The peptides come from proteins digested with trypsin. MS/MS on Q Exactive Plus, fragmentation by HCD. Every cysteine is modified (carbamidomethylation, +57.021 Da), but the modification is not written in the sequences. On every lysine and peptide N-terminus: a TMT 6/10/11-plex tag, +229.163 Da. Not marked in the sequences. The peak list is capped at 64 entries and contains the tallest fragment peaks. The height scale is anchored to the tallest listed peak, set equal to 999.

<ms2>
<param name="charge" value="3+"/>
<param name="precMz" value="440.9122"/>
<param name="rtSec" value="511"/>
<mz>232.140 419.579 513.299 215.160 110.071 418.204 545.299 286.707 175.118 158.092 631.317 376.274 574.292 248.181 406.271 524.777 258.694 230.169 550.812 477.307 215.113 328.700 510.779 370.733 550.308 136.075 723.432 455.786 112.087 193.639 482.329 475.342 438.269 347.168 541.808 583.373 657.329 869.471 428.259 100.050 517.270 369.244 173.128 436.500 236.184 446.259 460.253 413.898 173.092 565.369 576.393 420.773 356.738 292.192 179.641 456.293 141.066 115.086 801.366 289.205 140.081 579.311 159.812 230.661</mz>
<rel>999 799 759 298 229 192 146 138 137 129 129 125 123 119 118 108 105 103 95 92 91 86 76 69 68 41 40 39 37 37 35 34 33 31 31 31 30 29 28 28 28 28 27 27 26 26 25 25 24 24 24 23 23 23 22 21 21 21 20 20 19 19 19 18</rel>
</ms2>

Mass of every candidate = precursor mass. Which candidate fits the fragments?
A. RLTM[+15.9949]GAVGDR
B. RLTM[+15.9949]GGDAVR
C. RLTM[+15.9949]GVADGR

Answer: C
Ion types: b and y; matched: 5 for A, 5 for B and 8 for C.

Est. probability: 0.99
Fragment matches:
232.140 → y2
419.579 → precursor-CH4SO+++
418.204 → y4
545.299 → b8++
175.118 → y1
158.092 → y1-NH3
574.292 → y6
230.169 → tag ion
215.113 → y2-NH3
112.087 → imm(R-NH3)
193.639 → b1++
482.329 → b2-NH3
347.168 → y3
583.373 → b3-NH3
657.329 → y7-CH4SO
517.270 → y5
292.192 → b3-NH3++